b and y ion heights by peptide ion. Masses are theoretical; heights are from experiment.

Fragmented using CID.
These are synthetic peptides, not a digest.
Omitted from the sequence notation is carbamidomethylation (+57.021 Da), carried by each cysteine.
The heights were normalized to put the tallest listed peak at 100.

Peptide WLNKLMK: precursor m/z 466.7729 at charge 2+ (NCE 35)
147.113(13) <y1>
260.170(2) <y4 2+>
271.658(3) <b4 2+>
278.153(14) <y2>
300.171(19) <b2>
317.191(1) <y5 2+>
328.200(1) <b5 2+>
373.733(4) <y6 2+>
391.237(5) <y3>
414.214(3) <b3>
519.332(5) <y4>
542.309(7) <b4>
633.375(100) <y5>
655.393(11) <b5>
746.459(31) <y6>
786.433(46) <b6>

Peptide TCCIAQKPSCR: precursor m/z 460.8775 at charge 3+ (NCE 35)
175.119(1) <y1>
211.594(1) <y3 2+>
260.121(3) <y4 2+>
262.086(16) <b2>
324.168(4) <y5 2+>
335.150(1) <y2>
388.198(2) <y6 2+>
422.116(5) <b3>
422.182(5) <y3>
423.716(16) <y7 2+>
431.699(1) <b7 2+>
480.225(13) <b8 2+>
480.258(13) <y8 2+>
519.234(24) <y4>
535.200(3) <b4>
560.273(100) <y9 2+>
606.237(3) <b5>
640.289(30) <y10 2+>
647.329(2) <y5>
734.296(3) <b6>
775.388(1) <y6>
846.425(1) <y7>
862.391(1) <b7>
959.444(1) <b8>
959.509(1) <y8>

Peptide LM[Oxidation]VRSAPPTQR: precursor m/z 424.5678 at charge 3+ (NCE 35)
175.119(1) <y1>
202.616(1) <y3 2+>
251.143(3) <y4 2+>
258.652(1) <b4 2+>
261.127(5) <b2>
299.669(100) <y5 2+>
302.168(1) <b5 2+>
303.178(1) <y2>
335.188(1) <y6 2+>
337.686(49) <b6 2+>
360.195(1) <b3>
386.213(40) <b7 2+>
404.225(8) <y3>
434.739(2) <b8 2+>
456.754(4) <y8 2+>
485.263(1) <b9 2+>
501.278(61) <y4>
506.288(38) <y9 2+>
516.296(2) <b4>
549.292(1) <b10 2+>
598.331(33) <y5>
603.328(2) <b5>
669.368(1) <y6>
674.365(57) <b6>
756.400(1) <y7>
771.418(1) <b7>
969.519(1) <b9>
1011.569(1) <y9>

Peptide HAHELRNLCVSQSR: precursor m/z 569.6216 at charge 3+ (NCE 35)
173.585(1) <b3 2+>
175.119(1) <y1>
195.608(1) <y3 2+>
209.103(11) <b2>
238.106(1) <b4 2+>
239.124(1) <y4 2+>
262.151(1) <y2>
346.162(1) <b3>
368.674(1) <y6 2+>
372.699(1) <b6 2+>
390.210(1) <y3>
425.216(1) <y7 2+>
429.720(1) <b7 2+>
475.205(4) <b4>
477.242(4) <y4>
482.237(1) <y8 2+>
486.262(3) <b8 2+>
560.288(21) <y9 2+>
576.310(1) <y5>
588.289(1) <b5>
615.812(1) <b10 2+>
616.830(16) <y10 2+>
659.328(1) <b11 2+>
681.351(22) <y11 2+>
723.357(1) <b12 2+>
736.341(4) <y6>
744.390(1) <b6>
749.881(100) <y12 2+>
766.873(1) <b13 2+>
785.399(26) <y13 2+>
849.425(1) <y7>
858.433(1) <b7>
963.468(1) <y8>
971.517(1) <b8>
1119.569(1) <y9>
1131.548(1) <b9>
1230.616(1) <b10>
1232.653(1) <y10>
1317.648(1) <b11>

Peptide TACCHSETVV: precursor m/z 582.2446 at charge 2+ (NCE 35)
173.092(1) <b2>
217.155(3) <y2>
315.610(1) <b5 2+>
318.202(2) <y3>
333.123(1) <b3>
359.126(1) <b6 2+>
416.187(1) <y7 2+>
423.647(3) <b7 2+>
447.245(1) <y4>
474.171(10) <b8 2+>
493.153(3) <b4>
496.202(13) <y8 2+>
523.705(100) <b9 2+>
531.721(1) <y9 2+>
534.277(1) <y5>
630.212(2) <b5>
671.336(1) <y6>
717.244(1) <b6>
831.367(2) <y7>
846.287(13) <b7>
947.335(18) <b8>
991.397(6) <y8>
1046.403(8) <b9>
1062.434(1) <y9>

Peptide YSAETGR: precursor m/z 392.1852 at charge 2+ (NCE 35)
175.119(6) <y1>
232.140(6) <y2>
251.103(51) <b2>
267.138(2) <y5 2+>
322.140(3) <b3>
333.188(18) <y3>
451.182(9) <b4>
462.231(21) <y4>
533.268(100) <y5>
552.230(2) <b5>
609.251(1) <b6>
620.300(22) <y6>

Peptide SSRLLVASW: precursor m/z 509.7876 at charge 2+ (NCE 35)
175.071(1) <b2>
205.097(61) <y1>
292.129(69) <y2>
328.708(1) <b6 2+>
331.172(4) <b3>
363.166(50) <y3>
364.227(8) <b7 2+>
407.743(8) <b8 2+>
422.756(1) <y7 2+>
444.257(10) <b4>
462.235(31) <y4>
466.272(1) <y8 2+>
557.341(44) <b5>
575.319(3) <y5>
656.409(100) <b6>
688.403(3) <y6>
727.446(83) <b7>
814.478(88) <b8>
844.504(1) <y7>

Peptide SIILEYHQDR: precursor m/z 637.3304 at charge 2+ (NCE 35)
201.123(9) <b2>
290.146(5) <y2>
314.207(19) <b3>
359.667(3) <y5 2+>
418.204(19) <y3>
424.188(5) <y6 2+>
427.292(6) <b4>
480.730(36) <y7 2+>
537.272(100) <y8 2+>
550.275(1) <b9 2+>
555.263(41) <y4>
556.334(14) <b5>
593.814(3) <y9 2+>
718.327(60) <y5>
719.397(17) <b6>
847.369(65) <y6>
856.456(13) <b7>
960.453(48) <y7>
984.515(7) <b8>
1073.537(20) <y8>
1099.542(12) <b9>
1186.621(1) <y9>

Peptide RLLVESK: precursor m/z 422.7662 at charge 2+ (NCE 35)
147.113(25) <y1>
231.632(1) <y4 2+>
234.145(34) <y2>
270.192(2) <b2>
288.174(3) <y5 2+>
306.197(1) <b5 2+>
344.716(3) <y6 2+>
349.713(3) <b6 2+>
363.187(2) <y3>
383.277(2) <b3>
462.256(5) <y4>
482.345(1) <b4>
575.340(13) <y5>
611.388(66) <b5>
688.424(1) <y6>
698.420(100) <b6>

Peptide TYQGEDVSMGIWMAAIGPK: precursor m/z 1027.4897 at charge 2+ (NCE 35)
301.187(7) <y3>
393.177(1) <b3>
414.271(6) <y4>
450.198(3) <b4>
485.308(10) <y5>
522.289(2) <y10 2+>
556.345(12) <y6>
579.241(8) <b5>
631.325(2) <y12 2+>
687.386(21) <y7>
694.268(12) <b6>
738.373(3) <y14 2+>
793.336(17) <b7>
831.405(4) <y16 2+>
873.465(67) <y8>
880.368(12) <b8>
895.434(36) <y17 2+>
986.549(25) <y9>
1011.409(16) <b9>
1043.571(71) <y10>
1068.430(6) <b10>
1174.611(41) <y11>
1181.514(22) <b11>
1261.643(100) <y12>
1360.712(18) <y13>
1367.594(8) <b12>
1475.739(22) <y14>
1498.634(7) <b13>
1569.671(6) <b14>
1604.781(3) <y15>
1640.708(2) <b15>
1661.803(9) <y16>
1753.792(11) <b16>
1789.861(1) <y17>
1810.814(2) <b17>
1907.867(1) <b18>

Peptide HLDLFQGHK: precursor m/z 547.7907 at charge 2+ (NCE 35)
235.130(1) <y4 2+>
240.134(1) <b4 2+>
251.150(43) <b2>
284.172(2) <y2>
308.664(1) <y5 2+>
341.193(5) <y3>
365.206(1) <y6 2+>
366.177(10) <b3>
377.698(1) <b6 2+>
406.208(1) <b7 2+>
469.252(4) <y4>
474.738(19) <b8 2+>
479.261(17) <b4>
616.320(11) <y5>
626.330(5) <b5>
729.404(21) <y6>
754.388(9) <b6>
811.410(11) <b7>
844.431(100) <y7>
948.469(12) <b8>
957.515(26) <y8>

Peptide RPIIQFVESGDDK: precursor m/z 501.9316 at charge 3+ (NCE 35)
147.113(1) <y1>
184.126(1) <b3 2+>
189.087(1) <y3 2+>
217.598(1) <y4 2+>
240.668(1) <b4 2+>
254.161(3) <b2>
261.114(1) <y5 2+>
262.140(3) <y2>
304.698(16) <b5 2+>
325.635(4) <y6 2+>
367.245(4) <b3>
375.169(19) <y7 2+>
377.167(3) <y3>
378.232(37) <b6 2+>
427.766(100) <b7 2+>
434.188(16) <y4>
448.703(15) <y8 2+>
480.329(10) <b4>
492.287(46) <b8 2+>
521.220(26) <y5>
535.803(27) <b9 2+>
564.314(3) <b10 2+>
569.275(1) <y10 2+>
608.388(15) <b5>
621.828(5) <b11 2+>
625.817(2) <y11 2+>
650.263(70) <y6>
674.343(1) <y12 2+>
679.341(3) <b12 2+>
749.331(17) <y7>
755.456(26) <b6>
854.525(5) <b7>
896.400(15) <y8>
983.567(1) <b8>
1024.458(1) <y9>

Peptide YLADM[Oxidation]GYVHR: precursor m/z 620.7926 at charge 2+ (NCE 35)
175.119(2) <y1>
277.155(28) <b2>
312.178(27) <y2>
316.169(1) <y5 2+>
348.192(7) <b3>
389.687(19) <y6 2+>
411.246(35) <y3>
447.200(12) <y7 2+>
463.219(25) <b4>
482.719(100) <y8 2+>
533.737(1) <b9 2+>
539.261(43) <y9 2+>
574.310(13) <y4>
610.254(4) <b5>
631.331(35) <y5>
667.276(4) <b6>
778.366(55) <y6>
830.339(83) <b7>
893.393(34) <y7>
929.407(10) <b8>
964.431(90) <y8>
1066.466(19) <b9>
1077.515(2) <y9>

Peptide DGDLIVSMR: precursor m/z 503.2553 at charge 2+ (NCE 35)
173.056(2) <b2>
175.119(1) <y1>
288.083(18) <b3>
303.176(1) <y5 2+>
306.159(6) <y2>
359.718(1) <y6 2+>
393.191(35) <y3>
401.167(38) <b4>
417.231(1) <y7 2+>
445.742(1) <y8 2+>
492.260(100) <y4>
514.251(38) <b5>
605.344(48) <y5>
613.319(26) <b6>
700.351(4) <b7>
718.428(11) <y6>
831.392(1) <b8>
833.455(2) <y7>
890.476(1) <y8>